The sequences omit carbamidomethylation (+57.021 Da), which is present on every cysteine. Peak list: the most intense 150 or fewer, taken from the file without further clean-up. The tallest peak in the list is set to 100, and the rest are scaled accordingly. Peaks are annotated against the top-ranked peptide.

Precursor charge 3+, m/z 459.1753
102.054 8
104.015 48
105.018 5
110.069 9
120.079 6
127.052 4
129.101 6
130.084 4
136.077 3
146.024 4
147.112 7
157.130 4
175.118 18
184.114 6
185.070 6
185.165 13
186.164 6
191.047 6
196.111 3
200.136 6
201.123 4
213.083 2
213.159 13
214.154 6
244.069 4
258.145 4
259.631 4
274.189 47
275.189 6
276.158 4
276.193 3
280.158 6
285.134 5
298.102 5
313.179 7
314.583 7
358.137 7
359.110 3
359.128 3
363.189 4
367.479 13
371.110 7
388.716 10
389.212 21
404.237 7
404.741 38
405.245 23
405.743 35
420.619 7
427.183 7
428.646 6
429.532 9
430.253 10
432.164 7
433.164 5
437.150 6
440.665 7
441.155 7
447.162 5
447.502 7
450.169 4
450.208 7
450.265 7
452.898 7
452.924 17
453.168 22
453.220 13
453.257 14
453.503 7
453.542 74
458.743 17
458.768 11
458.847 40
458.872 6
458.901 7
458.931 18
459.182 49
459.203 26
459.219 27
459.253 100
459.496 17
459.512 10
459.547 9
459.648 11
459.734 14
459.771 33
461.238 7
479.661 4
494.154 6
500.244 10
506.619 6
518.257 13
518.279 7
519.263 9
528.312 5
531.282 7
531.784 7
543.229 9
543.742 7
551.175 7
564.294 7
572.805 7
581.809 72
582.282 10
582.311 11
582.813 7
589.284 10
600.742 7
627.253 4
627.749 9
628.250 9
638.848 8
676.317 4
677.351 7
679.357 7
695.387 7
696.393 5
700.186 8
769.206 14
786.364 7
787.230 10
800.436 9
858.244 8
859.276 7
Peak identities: none
Best match: no peptide assigned
Neutral mass: 1374.504 Da

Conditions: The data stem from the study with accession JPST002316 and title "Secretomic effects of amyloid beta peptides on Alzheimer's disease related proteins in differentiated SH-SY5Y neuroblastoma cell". The specimen is from Homo sapiens. Sample details: strain: SH-SY5Y; material: culture medium (secretome); differentiation: retinoic acid and BDNF; dose: 100 µg/mL; medium: DMEM with 10% FBS; method: nanoLC ZenoTOF 7600 DDA. Digestion protease: trypsin. Fragmentation method: HCD.